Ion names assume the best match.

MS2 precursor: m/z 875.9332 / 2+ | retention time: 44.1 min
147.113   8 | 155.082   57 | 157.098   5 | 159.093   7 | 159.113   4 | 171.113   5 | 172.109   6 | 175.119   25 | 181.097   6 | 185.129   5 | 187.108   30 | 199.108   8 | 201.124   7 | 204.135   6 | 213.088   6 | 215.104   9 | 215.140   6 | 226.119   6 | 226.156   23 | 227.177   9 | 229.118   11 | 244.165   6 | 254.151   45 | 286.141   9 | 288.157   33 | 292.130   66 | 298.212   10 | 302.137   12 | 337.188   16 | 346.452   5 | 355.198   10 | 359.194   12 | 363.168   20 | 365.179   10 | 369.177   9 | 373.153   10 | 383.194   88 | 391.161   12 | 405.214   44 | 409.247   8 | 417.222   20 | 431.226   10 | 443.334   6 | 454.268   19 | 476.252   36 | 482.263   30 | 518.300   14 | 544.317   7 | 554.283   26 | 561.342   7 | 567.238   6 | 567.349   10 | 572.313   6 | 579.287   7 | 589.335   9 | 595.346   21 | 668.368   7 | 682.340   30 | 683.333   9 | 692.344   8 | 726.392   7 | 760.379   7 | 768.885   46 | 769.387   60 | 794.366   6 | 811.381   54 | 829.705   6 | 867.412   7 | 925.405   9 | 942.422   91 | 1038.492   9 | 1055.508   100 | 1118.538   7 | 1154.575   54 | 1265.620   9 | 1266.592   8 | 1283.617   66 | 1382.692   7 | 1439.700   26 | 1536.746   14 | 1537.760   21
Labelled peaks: 155.082 = internal PG | 157.098 = internal GV | 175.119 = y(1) | 187.108 = a(2) | 201.124 = internal VE-CO | 215.104 = b(2) | 229.118 = internal VE | 254.151 = internal VPG | 286.141 = internal GVE | 369.177 = b(4) | 383.194 = internal PGVE | 417.222 = y(3) | 482.263 = internal PGVEV | 554.283 = y(4) | 595.346 = internal PGVEVL | 682.340 = y(5) | 683.333 = y(11)-NH3 2+ | 768.885 = y(13) 2+ | 769.387 = y(13) 2+ 13C | 811.381 = y(6) | 867.412 = precursor-NH3 2+ | 925.405 = y(7)-NH3 | 942.422 = y(7) | 1055.508 = y(8) | 1154.575 = y(9) | 1266.592 = y(10)-NH3 | 1283.617 = y(10) | 1382.692 = y(11) | 1439.700 = y(12)
Interpretation: DVPGVEVLMEQHQNR
Certainty: 0.99
Mods: none
Elemental formula: C73H119N23O25S
Mass error: +2.9 ppm
Intensity explained: 61%
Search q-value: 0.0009
Precursor neutral mass: 1749.852 Da

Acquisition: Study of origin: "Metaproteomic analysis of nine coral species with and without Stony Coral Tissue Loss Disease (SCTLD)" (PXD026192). Sample conditions: organism: Pseudodiploria strigosa; material: coral nubbin (tissue with skeleton). The digestion used trypsin. Instrument: Orbitrap Fusion Lumos.